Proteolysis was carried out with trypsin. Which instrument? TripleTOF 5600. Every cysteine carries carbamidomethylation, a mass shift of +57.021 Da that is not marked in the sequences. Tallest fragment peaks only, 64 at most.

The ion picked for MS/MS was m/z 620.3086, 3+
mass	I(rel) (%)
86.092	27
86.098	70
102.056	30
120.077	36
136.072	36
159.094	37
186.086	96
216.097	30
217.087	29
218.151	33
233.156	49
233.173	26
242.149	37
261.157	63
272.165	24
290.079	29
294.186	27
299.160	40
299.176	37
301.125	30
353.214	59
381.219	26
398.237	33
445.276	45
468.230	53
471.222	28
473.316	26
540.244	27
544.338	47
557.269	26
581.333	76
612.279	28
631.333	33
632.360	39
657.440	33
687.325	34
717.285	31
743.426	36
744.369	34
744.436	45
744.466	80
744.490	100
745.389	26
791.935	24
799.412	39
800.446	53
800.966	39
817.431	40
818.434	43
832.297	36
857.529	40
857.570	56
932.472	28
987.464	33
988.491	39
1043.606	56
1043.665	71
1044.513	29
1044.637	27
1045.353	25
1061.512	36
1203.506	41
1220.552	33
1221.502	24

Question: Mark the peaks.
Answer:
218.151 y2 +AK
445.276 y4 +NL
817.431 y6 +WW
1220.552 y9 +CEN
186.086 b2 +AN
299.176 b3 +L
398.237 b4 +V
799.412 b7 +IQC
1203.506 y9-NH3
381.219 b4-NH3
86.098 imm. L/I
102.056 imm. E
159.094 imm. W

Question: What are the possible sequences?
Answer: ANLVIQCENWWNLAK
How sure: near certain, 99%

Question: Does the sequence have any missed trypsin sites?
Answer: No missed sites.